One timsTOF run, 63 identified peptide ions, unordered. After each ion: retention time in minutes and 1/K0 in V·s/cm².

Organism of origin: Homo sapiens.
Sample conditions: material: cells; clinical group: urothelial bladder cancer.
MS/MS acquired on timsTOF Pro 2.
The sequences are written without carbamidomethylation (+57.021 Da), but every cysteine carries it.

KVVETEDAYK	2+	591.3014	7.9	0.879
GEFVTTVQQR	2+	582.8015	15.7	0.885
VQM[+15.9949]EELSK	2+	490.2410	7.6	0.806
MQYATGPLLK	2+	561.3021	24.7	0.871
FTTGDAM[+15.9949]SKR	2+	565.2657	6.3	0.871
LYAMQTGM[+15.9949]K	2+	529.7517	13.0	0.822
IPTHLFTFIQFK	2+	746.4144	37.8	1.023
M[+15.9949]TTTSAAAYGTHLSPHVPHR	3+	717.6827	13.7	0.950
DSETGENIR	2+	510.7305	7.6	0.783
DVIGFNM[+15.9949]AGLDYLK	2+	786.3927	36.7	1.017
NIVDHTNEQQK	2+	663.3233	6.4	0.900
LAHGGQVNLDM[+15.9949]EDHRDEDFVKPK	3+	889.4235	13.9	1.046
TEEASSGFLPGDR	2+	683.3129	20.2	0.913
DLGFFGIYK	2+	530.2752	39.0	0.832
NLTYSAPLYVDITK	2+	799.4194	34.2	1.033
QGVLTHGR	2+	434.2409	6.1	0.764
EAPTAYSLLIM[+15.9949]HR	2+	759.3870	29.4	1.030
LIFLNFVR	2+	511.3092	40.2	0.838
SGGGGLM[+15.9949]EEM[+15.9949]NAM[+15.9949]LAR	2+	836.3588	14.2	1.018
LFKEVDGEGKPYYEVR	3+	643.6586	19.4	0.834
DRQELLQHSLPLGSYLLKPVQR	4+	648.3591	33.7	0.927
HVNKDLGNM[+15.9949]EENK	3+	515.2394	5.3	0.776
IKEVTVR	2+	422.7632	7.8	0.762
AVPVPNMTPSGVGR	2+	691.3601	23.9	0.911
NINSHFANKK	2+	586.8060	6.2	0.876
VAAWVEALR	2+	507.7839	31.6	0.810
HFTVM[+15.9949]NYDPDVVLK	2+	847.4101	27.7	1.060
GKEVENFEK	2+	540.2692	8.1	0.838
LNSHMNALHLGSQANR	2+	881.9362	14.7	1.097
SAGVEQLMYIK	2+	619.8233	31.0	0.917
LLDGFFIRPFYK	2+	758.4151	38.8	1.034
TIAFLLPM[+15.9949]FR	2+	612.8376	41.0	0.875
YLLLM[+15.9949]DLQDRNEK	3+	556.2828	29.3	0.797
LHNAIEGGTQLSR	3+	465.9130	12.0	0.791
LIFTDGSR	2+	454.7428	20.7	0.784
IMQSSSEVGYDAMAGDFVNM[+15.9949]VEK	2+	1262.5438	34.7	1.236
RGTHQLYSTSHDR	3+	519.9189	6.3	0.772
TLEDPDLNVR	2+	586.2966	20.5	0.853
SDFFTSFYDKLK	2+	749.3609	37.4	1.011
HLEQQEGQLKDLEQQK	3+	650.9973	14.3	0.883
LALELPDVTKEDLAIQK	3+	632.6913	34.7	0.886
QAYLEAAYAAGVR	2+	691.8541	27.1	0.990
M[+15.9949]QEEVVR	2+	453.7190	7.4	0.791
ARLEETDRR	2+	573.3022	5.3	0.849
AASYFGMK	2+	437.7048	19.6	0.764
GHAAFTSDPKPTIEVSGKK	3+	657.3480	12.1	0.884
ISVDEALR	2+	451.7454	20.5	0.763
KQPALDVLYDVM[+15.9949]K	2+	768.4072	28.8	1.000
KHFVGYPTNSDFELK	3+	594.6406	21.8	0.821
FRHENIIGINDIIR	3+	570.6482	29.9	0.807
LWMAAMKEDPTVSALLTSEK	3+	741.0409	36.7	0.998
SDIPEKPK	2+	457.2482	6.9	0.779
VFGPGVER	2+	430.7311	14.7	0.754
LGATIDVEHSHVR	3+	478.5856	13.3	0.766
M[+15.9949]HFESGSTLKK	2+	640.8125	6.6	0.898
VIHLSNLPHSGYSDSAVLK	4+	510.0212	23.8	0.813
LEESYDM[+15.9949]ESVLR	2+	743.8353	20.9	0.976
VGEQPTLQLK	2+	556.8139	19.6	0.864
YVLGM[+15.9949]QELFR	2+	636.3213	31.1	0.941
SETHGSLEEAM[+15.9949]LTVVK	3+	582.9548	20.4	0.822
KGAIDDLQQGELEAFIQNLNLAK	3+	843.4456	42.2	1.042
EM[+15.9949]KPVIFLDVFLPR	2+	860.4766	41.8	1.068
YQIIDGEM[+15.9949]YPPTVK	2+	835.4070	25.6	1.039